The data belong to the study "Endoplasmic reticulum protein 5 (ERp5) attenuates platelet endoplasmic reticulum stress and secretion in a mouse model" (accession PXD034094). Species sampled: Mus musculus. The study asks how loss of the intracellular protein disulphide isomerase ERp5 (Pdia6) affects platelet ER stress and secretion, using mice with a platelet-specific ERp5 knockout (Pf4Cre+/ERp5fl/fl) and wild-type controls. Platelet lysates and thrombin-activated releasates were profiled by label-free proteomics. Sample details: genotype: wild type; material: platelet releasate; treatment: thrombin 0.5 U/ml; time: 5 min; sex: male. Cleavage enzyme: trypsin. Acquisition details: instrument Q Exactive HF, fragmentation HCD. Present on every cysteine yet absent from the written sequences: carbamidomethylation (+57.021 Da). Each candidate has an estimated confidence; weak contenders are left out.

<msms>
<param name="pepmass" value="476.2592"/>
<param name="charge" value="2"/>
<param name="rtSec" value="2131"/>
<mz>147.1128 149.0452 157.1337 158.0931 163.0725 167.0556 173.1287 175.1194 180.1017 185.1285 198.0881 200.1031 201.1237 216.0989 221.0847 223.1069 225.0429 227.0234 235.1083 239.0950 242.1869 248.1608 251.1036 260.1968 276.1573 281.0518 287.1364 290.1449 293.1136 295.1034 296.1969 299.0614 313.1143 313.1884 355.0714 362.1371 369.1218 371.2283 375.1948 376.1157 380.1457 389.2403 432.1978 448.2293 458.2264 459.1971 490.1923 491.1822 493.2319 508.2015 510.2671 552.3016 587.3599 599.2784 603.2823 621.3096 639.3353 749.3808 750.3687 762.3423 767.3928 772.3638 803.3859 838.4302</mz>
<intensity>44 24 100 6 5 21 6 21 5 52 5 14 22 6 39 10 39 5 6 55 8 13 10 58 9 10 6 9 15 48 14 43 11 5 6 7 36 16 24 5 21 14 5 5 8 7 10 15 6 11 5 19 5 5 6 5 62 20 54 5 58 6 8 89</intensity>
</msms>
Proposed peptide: LAQSYELK [99%]
Mods: none | Theoretical neutral mass: 950.5073 Da | Backbone bonds with an ion: 7 of 7 | Species: Mus musculus | Observed mass: 950.504 Da
Peak identities: 147.1128 [y1] | 157.1337 [a2] | 185.1285 [b2] | 198.0881 [internal QS-H2O] | 200.1031 [internal AQ] | 216.0989 [internal QS] | 223.1069 [internal SY-CO] | 242.1869 [y2-H2O] | 251.1036 [internal SY] | 260.1968 [y2] | 287.1364 [internal AQS] | 293.1136 [internal YE] | 313.1884 [b3] | 362.1371 [internal SYE-H2O] | 371.2283 [y3-H2O] | 375.1948 [y6-H2O 2+] | 380.1457 [internal SYE] | 389.2403 [y3] | 493.2319 [internal SYEL] | 508.2015 [internal QSYE] | 552.3016 [y4] | 639.3353 [y5] | 749.3808 [y6-H2O] | 750.3687 [y6-NH3] | 767.3928 [y6] | 838.4302 [y7]